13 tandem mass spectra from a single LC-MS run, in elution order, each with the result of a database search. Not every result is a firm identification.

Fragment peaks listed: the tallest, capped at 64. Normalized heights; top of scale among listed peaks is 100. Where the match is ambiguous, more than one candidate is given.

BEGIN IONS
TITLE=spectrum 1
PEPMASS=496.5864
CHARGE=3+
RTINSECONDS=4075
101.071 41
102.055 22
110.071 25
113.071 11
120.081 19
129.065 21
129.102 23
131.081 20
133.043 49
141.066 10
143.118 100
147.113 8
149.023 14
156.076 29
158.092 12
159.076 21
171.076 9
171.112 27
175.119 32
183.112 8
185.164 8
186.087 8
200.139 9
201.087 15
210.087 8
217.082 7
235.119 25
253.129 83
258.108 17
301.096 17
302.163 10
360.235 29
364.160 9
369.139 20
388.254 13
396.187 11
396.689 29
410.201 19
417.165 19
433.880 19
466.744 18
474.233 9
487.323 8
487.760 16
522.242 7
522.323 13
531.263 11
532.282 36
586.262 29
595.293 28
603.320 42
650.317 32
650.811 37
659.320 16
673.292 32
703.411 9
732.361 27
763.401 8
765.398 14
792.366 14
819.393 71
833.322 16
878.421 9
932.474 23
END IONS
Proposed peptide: AVQGAELSEAGN[+0.9840]GKR
Confidence: 0.99
Close rivals: n/a
Formula: C60H102N20O24
Theoretical neutral mass: 1486.7376 Da
Error: -0.1 ppm
Protein: Zinc finger ZZ-type and EF-hand domain-containing protein 1 (ZZEF1, O43149)
Location: 1994-2008
Order not fixed by the main ion series: A1-V2, G4-A5, G11-N12, G13-K14
Assignments: 101.071 [immonium Q], 102.055 [immonium E], 129.065 [internal GA], 143.118 [a2], 158.092 [y1-NH3], 171.112 [b2], 175.119 [y1], 186.087 [internal QG], 201.087 [internal AE], 217.082 [internal SE], 258.108 [internal GAE], 302.163 [y6²⁺], 360.235 [y3], 410.201 [y8²⁺], 466.744 [y9²⁺], 531.263 [y10²⁺], 532.282 [y5], 595.293 [y12²⁺], 603.320 [y6], 650.317 [y13-H2O²⁺], 650.811 [y13-NH3²⁺], 659.320 [y13²⁺], 732.361 [y7], 819.393 [y8], 932.474 [y9]

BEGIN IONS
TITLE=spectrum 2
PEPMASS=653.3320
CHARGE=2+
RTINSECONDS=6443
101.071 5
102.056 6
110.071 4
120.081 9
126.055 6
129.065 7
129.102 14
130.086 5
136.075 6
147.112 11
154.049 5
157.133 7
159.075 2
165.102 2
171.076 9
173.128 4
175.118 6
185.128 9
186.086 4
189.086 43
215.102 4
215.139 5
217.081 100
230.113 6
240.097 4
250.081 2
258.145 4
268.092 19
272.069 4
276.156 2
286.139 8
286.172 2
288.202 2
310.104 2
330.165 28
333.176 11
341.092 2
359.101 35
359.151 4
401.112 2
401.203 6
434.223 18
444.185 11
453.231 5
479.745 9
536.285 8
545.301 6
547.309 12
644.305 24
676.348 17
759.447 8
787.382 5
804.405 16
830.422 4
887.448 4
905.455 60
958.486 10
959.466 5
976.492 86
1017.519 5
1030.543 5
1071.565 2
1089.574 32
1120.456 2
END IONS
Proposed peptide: SEIATQELTGEK
Confidence: 0.99
Close rivals: n/a
Formula: C54H92N14O23
Theoretical neutral mass: 1304.6460 Da
Error: +2.7 ppm
Protein: Microtubule-actin cross-linking factor 1, isoforms 1/2/3/4/5 (MACF1, Q9UPN3)
Location: 3232-3243
Order not fixed by the main ion series: S1-E2
Assignments: 101.071 [immonium Q], 102.056 [immonium E], 129.102 [y1-H2O], 130.086 [y1-NH3], 147.112 [y1], 157.133 [internal IA-CO], 159.075 [internal TG], 185.128 [internal IA], 189.086 [a2], 215.139 [internal LT], 217.081 [b2], 230.113 [internal TQ], 258.145 [y2-H2O], 276.156 [y2], 330.165 [b3], 333.176 [y3], 401.203 [b4], 434.223 [y4], 453.231 [y8²⁺], 479.745 [y9-H2O²⁺], 536.285 [y10-H2O²⁺], 547.309 [y5], 676.348 [y6], 787.382 [y7-NH3], 804.405 [y7], 887.448 [y8-H2O], 905.455 [y8], 958.486 [y9-H2O], 959.466 [y9-NH3], 976.492 [y9], 1071.565 [y10-H2O], 1089.574 [y10]

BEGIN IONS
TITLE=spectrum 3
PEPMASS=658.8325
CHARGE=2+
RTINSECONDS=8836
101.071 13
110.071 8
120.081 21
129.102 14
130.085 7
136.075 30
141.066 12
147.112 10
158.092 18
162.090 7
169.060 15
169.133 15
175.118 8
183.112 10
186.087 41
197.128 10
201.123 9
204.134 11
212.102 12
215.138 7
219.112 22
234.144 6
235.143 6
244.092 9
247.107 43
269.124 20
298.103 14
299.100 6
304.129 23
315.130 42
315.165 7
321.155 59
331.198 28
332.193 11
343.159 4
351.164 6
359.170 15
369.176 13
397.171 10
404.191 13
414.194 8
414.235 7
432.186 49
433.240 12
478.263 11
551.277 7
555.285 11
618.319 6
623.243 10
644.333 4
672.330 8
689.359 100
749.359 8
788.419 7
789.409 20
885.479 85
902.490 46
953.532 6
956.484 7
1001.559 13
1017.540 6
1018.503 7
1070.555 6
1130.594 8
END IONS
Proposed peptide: ANEVLENLTQGK with an M+1 precursor
Confidence: 0.90
Close rivals: n/a
Formula: C55H94N16O21
Theoretical neutral mass: 1314.6779 Da
Protein: Trafficking protein particle complex subunit 11 (TRAPPC11, Q7Z392)
Location: 645-656
Order not fixed by the main ion series: A1-N2, E6-L8
Assignments: 101.071 [immonium Q], 129.102 [y1-H2O], 130.085 [y1-NH3], 147.112 [y1], 158.092 [a2], 169.060 [b2-NH3], 186.087 [b2], 204.134 [y2], 298.103 [b3-NH3], 315.130 [b3], 315.165 [y3-NH3], 332.193 [y3], 343.159 [internal NEV], 397.171 [b4-NH3], 414.194 [b4], 433.240 [y4], 789.409 [y7], 902.490 [y8], 1001.559 [y9], 1130.594 [y10]

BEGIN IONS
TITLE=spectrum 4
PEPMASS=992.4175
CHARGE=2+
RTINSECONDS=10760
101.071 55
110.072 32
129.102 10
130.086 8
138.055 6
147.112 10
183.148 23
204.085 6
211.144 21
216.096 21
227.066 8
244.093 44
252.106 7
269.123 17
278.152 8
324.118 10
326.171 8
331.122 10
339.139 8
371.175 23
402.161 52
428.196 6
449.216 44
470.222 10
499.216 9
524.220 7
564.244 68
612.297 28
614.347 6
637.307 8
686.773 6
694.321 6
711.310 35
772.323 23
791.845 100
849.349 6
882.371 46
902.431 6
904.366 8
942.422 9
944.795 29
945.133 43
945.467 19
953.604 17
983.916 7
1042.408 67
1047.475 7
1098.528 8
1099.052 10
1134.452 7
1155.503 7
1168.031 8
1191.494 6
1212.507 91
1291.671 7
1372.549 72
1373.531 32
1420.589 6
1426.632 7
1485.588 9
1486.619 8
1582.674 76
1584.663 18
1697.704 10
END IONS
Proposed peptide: ASQDPLC[+57.0215]GLC[+57.0215]GNFN[+0.9840]GNMK
Confidence: 0.99
Close rivals: n/a
Formula: C80H126N24O29S3
Theoretical neutral mass: 1982.8285 Da
Error: -4.0 ppm
Protein: Mucin-6 (MUC6, Q6W4X9)
Location: 993-1010
Order not fixed by the main ion series: A1-Q3, G11-N12, G15-N16
Assignments: 101.071 [immonium Q], 129.102 [y1-H2O], 130.086 [y1-NH3], 147.112 [y1], 183.148 [internal PL-CO], 211.144 [internal PL], 216.096 [internal SQ], 244.093 [internal QD], 269.123 [b3-H2O], 278.152 [y2], 326.171 [internal DPL], 331.122 [internal SQD], 371.175 [internal PLC[+57.0215]], 402.161 [b4], 428.196 [internal PLC[+57.0215]G], 449.216 [y4], 499.216 [b5], 564.244 [y5], 612.297 [b6], 686.773 [y12²⁺], 711.310 [y6], 772.323 [b7], 791.845 [y14²⁺], 849.349 [y15²⁺], 882.371 [y8], 904.366 [y16-H2O²⁺], 942.422 [b9], 983.916 [p-NH3²⁺], 1042.408 [y9], 1155.503 [y10], 1212.507 [y11], 1372.549 [y12], 1420.589 [b13], 1582.674 [y14], 1697.704 [y15]

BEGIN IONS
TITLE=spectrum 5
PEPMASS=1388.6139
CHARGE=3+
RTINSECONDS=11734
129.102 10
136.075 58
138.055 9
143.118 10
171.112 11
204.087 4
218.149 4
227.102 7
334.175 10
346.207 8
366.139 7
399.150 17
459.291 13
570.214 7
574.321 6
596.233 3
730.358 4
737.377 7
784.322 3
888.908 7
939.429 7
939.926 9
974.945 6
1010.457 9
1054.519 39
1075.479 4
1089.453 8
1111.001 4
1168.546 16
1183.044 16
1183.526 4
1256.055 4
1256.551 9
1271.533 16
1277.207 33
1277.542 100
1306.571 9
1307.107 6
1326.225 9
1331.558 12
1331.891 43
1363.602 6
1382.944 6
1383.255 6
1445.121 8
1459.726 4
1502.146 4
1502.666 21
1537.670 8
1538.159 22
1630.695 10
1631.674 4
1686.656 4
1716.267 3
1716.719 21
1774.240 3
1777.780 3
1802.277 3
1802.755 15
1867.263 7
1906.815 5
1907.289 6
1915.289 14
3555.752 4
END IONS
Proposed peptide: AVYPEGDGNWANYNTFGSAEAATSDDYKNPGYYDIQAK with an M+1 precursor
Confidence: 0.85
Close rivals: n/a
Formula: C185H256N46O65
Theoretical neutral mass: 4161.8141 Da
Protein: Intelectin-1 (ITLN1, Q8WWA0)
Location: 108-145
Order not fixed by the main ion series: A1-V2, P4-E5, G6-D7, G8-N9, F16-E20, S24-D26, Y27-K28, P30-Y32, A37-K38
Assignments: 129.102 [y1-H2O], 136.075 [immonium Y], 143.118 [a2], 171.112 [b2], 218.149 [y2], 334.175 [b3], 346.207 [y3], 399.150 [internal PEGD], 459.291 [y4], 570.214 [internal PEGDGN], 574.321 [y5], 596.233 [internal PGYYD], 730.358 [y12²⁺], 737.377 [y6], 888.908 [y15²⁺], 939.429 [y16²⁺], 939.926 [y16²⁺ isotope], 974.945 [y17²⁺], 1010.457 [y18²⁺], 1054.519 [y9], 1089.453 [b10], 1168.546 [y10], 1256.055 [y23²⁺], 1256.551 [b12-H2O], 1306.571 [y24²⁺], 1363.602 [y25²⁺], 1445.121 [y26²⁺], 1459.726 [y12], 1502.146 [y27²⁺], 1537.670 [y28²⁺], 1538.159 [y28²⁺ isotope], 1630.695 [y29²⁺], 1716.267 [y31²⁺], 1802.277 [y33²⁺], 1906.815 [y35-NH3²⁺]

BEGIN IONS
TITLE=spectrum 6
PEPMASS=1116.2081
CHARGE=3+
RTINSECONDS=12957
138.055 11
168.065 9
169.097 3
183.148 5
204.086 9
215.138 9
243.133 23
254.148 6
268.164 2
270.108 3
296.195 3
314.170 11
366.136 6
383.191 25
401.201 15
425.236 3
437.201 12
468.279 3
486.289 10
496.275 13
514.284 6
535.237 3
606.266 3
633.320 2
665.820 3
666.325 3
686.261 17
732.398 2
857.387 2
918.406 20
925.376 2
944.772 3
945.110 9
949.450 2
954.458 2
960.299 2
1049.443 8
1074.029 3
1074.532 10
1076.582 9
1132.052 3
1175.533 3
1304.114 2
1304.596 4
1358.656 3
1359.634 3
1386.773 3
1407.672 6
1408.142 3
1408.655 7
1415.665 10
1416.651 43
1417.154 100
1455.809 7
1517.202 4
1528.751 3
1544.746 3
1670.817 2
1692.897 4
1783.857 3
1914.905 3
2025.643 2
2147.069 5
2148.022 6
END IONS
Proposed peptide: LEASIPEESQ[+0.9840]DPAALHELGPLVMPSQAGSDEK
Confidence: 0.80
Close rivals: LEASIPEESQDPAALHELGPLVMPSQAGSDEK with an M+1 precursor (prob. 0.10)
Protein: Protein phosphatase Slingshot homolog 1 (SSH1, Q8WYL5)
Location: 851-882
Assignments (best match): 169.097 [internal PA], 215.138 [a2], 243.133 [b2], 268.164 [internal LGP], 314.170 [b3], 383.191 [b4-H2O], 401.201 [b4], 486.289 [a5], 496.275 [b5-H2O], 514.284 [b5], 535.237 [y5], 606.266 [y6], 918.406 [y9], 954.458 [y18²⁺], 1049.443 [y10], 1074.029 [y21²⁺], 1304.114 [y25²⁺], 1358.656 [y13], 1359.634 [y26-H2O²⁺], 1408.142 [y27-H2O²⁺], 1408.655 [y27-NH3²⁺], 1415.665 [y14], 1417.154 [y27²⁺], 1517.202 [y29²⁺], 1528.751 [y15], 1914.905 [b18-NH3], 2147.069 [y21]

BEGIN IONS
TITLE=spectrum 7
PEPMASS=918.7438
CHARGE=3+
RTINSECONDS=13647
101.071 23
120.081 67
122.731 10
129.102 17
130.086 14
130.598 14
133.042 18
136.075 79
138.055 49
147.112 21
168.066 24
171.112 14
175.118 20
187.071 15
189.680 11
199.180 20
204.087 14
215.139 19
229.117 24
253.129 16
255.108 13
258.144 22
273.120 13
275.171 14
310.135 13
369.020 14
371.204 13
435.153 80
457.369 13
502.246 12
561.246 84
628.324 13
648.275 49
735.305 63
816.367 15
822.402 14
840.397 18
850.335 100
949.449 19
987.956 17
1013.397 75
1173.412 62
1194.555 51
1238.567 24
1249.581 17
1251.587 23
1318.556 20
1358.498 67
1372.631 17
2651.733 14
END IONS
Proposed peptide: LDLTYSFLGSQGIGQC[+57.0215]YDSSPC[+57.0215]ER with an M+1 precursor
Confidence: 0.90
Close rivals: n/a
Formula: C117H177N31O42S2
Theoretical neutral mass: 2752.2109 Da
Protein: Basement membrane-specific heparan sulfate proteoglycan core protein (HSPG2, P98160)
Location: 4087-4110
Order not fixed by the main ion series: L1-D2, L3-F7, L8-I13, G14-Q15, P21-E23
Assignments: 101.071 [immonium Q], 120.081 [immonium F], 133.042 [immonium C(cam)], 136.075 [immonium Y], 171.112 [internal LG], 175.118 [y1], 215.139 [internal LT], 229.117 [b2], 255.108 [internal GSQ-H2O], 258.144 [internal LGS], 273.120 [internal GSQ], 561.246 [y4], 648.275 [y5], 735.305 [y6], 822.402 [b7-H2O], 840.397 [b7], 850.335 [y7], 1013.397 [y8], 1173.412 [y9], 1358.498 [y11]

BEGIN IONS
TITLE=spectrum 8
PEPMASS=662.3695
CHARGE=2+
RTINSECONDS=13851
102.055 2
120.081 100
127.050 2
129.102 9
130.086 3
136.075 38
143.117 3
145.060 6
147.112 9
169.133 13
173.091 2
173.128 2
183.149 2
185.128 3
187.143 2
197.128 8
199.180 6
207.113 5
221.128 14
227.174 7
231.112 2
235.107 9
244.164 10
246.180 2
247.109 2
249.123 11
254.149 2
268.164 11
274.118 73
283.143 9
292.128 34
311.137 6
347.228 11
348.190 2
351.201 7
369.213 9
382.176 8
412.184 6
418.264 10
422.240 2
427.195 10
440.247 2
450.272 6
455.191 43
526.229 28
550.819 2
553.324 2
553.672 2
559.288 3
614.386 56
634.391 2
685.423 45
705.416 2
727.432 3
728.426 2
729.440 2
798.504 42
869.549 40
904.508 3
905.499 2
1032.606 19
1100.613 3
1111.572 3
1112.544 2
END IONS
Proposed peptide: [+43.0058]-TFYALAPVATVK
Confidence: 0.99
Close rivals: n/a
Formula: C63H98N14O17
Theoretical neutral mass: 1322.7234 Da
Error: +0.8 ppm
Protein: Gastric triacylglycerol lipase (LIPF, P07098)
Location: 194-205
Order not fixed by the main ion series: P7-V8
Assignments: 120.081 [immonium F], 129.102 [y1-H2O], 130.086 [y1-NH3], 136.075 [immonium Y], 145.060 [b1], 147.112 [y1], 169.133 [internal PV-CO], 173.091 [internal AT], 185.128 [internal AL], 197.128 [internal PV], 207.113 [internal YA-CO], 235.107 [internal YA], 246.180 [y2], 268.164 [internal APV], 274.118 [b2-H2O], 283.143 [internal FY-CO], 292.128 [b2], 311.137 [internal FY], 347.228 [y3], 348.190 [internal YAL], 369.213 [internal PVAT], 382.176 [internal FYA], 418.264 [y4], 427.195 [a3], 455.191 [b3], 526.229 [b4], 614.386 [y6], 685.423 [y7], 798.504 [y8], 869.549 [y9], 1032.606 [y10]

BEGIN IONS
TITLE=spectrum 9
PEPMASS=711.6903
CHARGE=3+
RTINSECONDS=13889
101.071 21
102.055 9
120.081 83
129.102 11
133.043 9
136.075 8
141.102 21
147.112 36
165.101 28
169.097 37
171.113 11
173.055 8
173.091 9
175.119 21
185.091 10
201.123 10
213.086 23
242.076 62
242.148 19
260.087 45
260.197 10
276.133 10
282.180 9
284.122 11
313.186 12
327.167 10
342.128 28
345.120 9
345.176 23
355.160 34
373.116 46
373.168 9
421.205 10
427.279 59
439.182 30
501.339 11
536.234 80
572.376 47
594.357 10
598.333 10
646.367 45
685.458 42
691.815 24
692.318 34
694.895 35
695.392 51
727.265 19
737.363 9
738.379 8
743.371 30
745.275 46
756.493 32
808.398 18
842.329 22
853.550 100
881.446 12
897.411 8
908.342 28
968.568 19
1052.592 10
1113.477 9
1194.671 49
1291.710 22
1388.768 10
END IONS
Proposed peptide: N[+0.9840]GSLPDC[+57.0215]PPPEDPAIAQLLK
Confidence: 0.99
Close rivals: n/a
Formula: C93H149N23O32S
Theoretical neutral mass: 2132.0460 Da
Error: +1.5 ppm
Protein: Phosphoinositide 3-kinase regulatory subunit 4 (PIK3R4, Q99570)
Location: 753-772
Order not fixed by the main ion series: N1-G2, P5-C7, P10-E11, Q17-L18
Assignments: 101.071 [immonium Q], 102.055 [immonium E], 129.102 [y1-H2O], 133.043 [immonium C(cam)], 141.102 [internal PA-CO], 147.112 [y1], 169.097 [internal PA], 173.055 [b2], 185.091 [internal PD-CO], 201.123 [internal SL], 213.086 [internal PD], 242.076 [b3-H2O], 242.148 [internal QL], 260.087 [b3], 260.197 [y2], 282.180 [internal PAI], 284.122 [internal DPA], 313.186 [internal IAQ], 342.128 [internal PED], 345.176 [a4], 355.160 [b4-H2O], 373.116 [internal PDC[+57.0215]], 373.168 [b4], 421.205 [internal PPPE], 427.279 [y8²⁺], 439.182 [internal PPED], 501.339 [y4], 536.234 [internal PPPED], 572.376 [y5], 594.357 [internal PAIAQL], 646.367 [y12²⁺], 685.458 [y6], 694.895 [y13²⁺], 695.392 [y13²⁺ isotope], 727.265 [b7-H2O], 745.275 [b7], 756.493 [y7], 842.329 [b8], 853.550 [y8], 968.568 [y9], 1194.671 [y11], 1291.710 [y12], 1388.768 [y13]

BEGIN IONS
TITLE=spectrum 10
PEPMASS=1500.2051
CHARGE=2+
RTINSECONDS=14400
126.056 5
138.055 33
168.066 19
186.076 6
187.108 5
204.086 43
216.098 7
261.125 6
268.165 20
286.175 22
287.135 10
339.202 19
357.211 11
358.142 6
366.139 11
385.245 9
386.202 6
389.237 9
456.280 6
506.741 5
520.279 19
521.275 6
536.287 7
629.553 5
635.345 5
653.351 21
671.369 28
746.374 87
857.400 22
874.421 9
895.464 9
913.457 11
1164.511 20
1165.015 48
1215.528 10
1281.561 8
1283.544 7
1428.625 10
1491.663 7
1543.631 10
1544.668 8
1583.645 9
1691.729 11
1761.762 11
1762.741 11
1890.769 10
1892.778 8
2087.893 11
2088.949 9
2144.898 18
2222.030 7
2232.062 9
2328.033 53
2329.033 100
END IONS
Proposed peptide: VSVVANTPSGPVEAFDFDEYQPEMLEK with an M+1 precursor
Confidence: 0.90
Close rivals: n/a
Formula: C134H200N30O46S
Theoretical neutral mass: 2997.3954 Da
Protein: Collagen alpha-3(VI) chain (COL6A3, P12111)
Location: 1887-1913
Order not fixed by the main ion series: V1-S2, N6-T7, P8-E13, A14-D16, D18-Y20, P22-E23, L25-K27
Assignments: 187.108 [b2], 216.098 [internal NT], 268.165 [b3-H2O], 286.175 [b3], 287.135 [internal ANT], 357.211 [internal SVVA], 358.142 [internal PEM], 385.245 [b4], 386.202 [internal VANT], 389.237 [y3], 456.280 [b5], 520.279 [y4], 653.351 [b7-H2O], 671.369 [b7], 746.374 [y6], 857.400 [y7-NH3], 874.421 [y7], 1164.511 [y20²⁺], 1165.015 [y20²⁺ isotope], 1281.561 [y10], 1428.625 [y11], 1761.762 [y14], 2328.033 [y20], 2329.033 [y20 isotope]

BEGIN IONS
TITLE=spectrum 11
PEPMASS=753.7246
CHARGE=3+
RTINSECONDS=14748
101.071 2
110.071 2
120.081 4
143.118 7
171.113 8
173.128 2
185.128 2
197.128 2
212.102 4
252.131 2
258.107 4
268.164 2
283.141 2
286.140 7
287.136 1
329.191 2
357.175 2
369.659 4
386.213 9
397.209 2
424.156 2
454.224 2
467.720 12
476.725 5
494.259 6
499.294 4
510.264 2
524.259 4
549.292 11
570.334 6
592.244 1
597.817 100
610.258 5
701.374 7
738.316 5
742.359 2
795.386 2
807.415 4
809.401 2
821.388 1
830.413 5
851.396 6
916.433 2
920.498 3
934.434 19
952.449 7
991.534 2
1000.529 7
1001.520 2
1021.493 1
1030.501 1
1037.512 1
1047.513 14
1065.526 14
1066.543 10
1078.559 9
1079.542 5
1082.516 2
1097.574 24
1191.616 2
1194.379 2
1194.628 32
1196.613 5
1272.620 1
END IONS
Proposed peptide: NN[+0.9840]GHSVQLTLPPGLEMALGPGR
Confidence: 0.65
Close rivals: N[+0.9840]NGHSVQLTLPPGLEMALGPGR (prob. 0.35)
Protein: Carbonic anhydrase 9 (CA9, Q16790)
Location: 197-218
Assignments (best match): 101.071 [immonium Q], 110.071 [immonium H], 143.118 [internal GL-CO], 171.113 [internal GL], 185.128 [internal AL], 212.102 [internal GPG], 252.131 [internal PPG], 268.164 [internal PGL], 329.191 [y3], 369.659 [b7²⁺], 386.213 [y4], 397.209 [internal PGLE], 424.156 [b4], 467.720 [b9-H2O²⁺], 476.725 [b9²⁺], 494.259 [internal PPGLE], 499.294 [y5], 524.259 [b10-H2O²⁺], 549.292 [y11²⁺], 570.334 [y6], 592.244 [b6-H2O], 597.817 [y12²⁺], 610.258 [b6], 701.374 [y7], 738.316 [b7], 830.413 [y8], 851.396 [b8], 934.434 [b9-H2O], 952.449 [b9], 1000.529 [y10], 1047.513 [b10-H2O], 1065.526 [b10], 1097.574 [y11], 1194.628 [y12]

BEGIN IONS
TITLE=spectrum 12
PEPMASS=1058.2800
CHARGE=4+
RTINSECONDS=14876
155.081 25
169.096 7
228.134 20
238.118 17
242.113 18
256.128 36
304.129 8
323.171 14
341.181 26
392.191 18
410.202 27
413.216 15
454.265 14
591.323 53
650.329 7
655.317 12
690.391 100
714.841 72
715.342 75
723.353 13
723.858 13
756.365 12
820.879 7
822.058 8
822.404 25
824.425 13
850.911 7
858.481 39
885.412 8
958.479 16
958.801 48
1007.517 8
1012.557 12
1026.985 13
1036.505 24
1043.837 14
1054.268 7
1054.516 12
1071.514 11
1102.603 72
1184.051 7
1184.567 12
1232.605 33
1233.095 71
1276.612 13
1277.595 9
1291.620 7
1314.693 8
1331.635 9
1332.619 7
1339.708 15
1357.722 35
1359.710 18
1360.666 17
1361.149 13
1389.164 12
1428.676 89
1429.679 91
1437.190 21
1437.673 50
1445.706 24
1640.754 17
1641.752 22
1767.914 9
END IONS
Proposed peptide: [+42.0106]-AQVLHVPAPFPGTPGPASPPAFPAKDPDPPYSVETPYGYR
Confidence: 0.90
Close rivals: n/a
Formula: C199H285N47O56
Theoretical neutral mass: 4229.0898 Da
Error: +0.3 ppm
Protein: KN motif and ankyrin repeat domain-containing protein 2 (KANK2, Q63ZY3)
Location: 2-41
Order not fixed by the main ion series: A1-Q2, P7-A8, P9-F10, P11-T13, P14-S18, P19-D26, P27-D28, P29-Y31, S32-V33, P36-R40
Assignments: 155.081 [internal PG], 169.096 [internal PA], 228.134 [internal QV], 238.118 [internal PGT-H2O], 242.113 [b2], 256.128 [internal PGT], 323.171 [b3-H2O], 341.181 [b3], 410.202 [internal PGTPG], 413.216 [internal PAPF], 454.265 [b4], 591.323 [b5], 655.317 [y5], 690.391 [b6], 714.841 [y12²⁺], 715.342 [y12²⁺ isotope], 756.365 [y6], 820.879 [y14²⁺], 822.058 [y22³⁺], 858.481 [b8], 885.412 [y7], 1071.514 [y9], 1102.603 [b10], 1339.708 [b13-H2O], 1357.722 [b13], 1428.676 [y12], 1429.679 [y12 isotope], 1437.190 [y27²⁺], 1640.754 [y14], 1641.752 [y14 isotope]

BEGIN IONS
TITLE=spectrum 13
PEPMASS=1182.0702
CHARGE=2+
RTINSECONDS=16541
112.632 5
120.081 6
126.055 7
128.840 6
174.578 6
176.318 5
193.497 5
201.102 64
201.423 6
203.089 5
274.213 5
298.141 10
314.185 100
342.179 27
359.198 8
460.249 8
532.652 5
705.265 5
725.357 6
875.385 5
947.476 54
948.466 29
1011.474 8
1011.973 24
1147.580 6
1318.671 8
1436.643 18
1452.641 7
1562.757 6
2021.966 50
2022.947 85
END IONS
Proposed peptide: [+42.0106]-WLPAEYEDGLSLPFGWTPSR
Confidence: 0.90
Close rivals: n/a
Formula: C112H155N25O32
Theoretical neutral mass: 2362.1270 Da
Error: -0.5 ppm
Protein: Eosinophil peroxidase (EPX, P11678)
Location: 170-189
Order not fixed by the main ion series: W1-L2, P3-L10, S11-L12, P13-W16, P18-R20
Assignments: 120.081 [immonium F], 201.102 [a1], 314.185 [a2], 342.179 [b2], 359.198 [y3], 460.249 [y4], 705.265 [internal PAEYED], 947.476 [y8], 1011.474 [y18²⁺], 1147.580 [y10], 2021.966 [y18]

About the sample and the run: The sample was taken from Homo sapiens. Sample details: fraction: 04. Proteins were subjected to digestion with trypsin. Fragmentation method: HCD.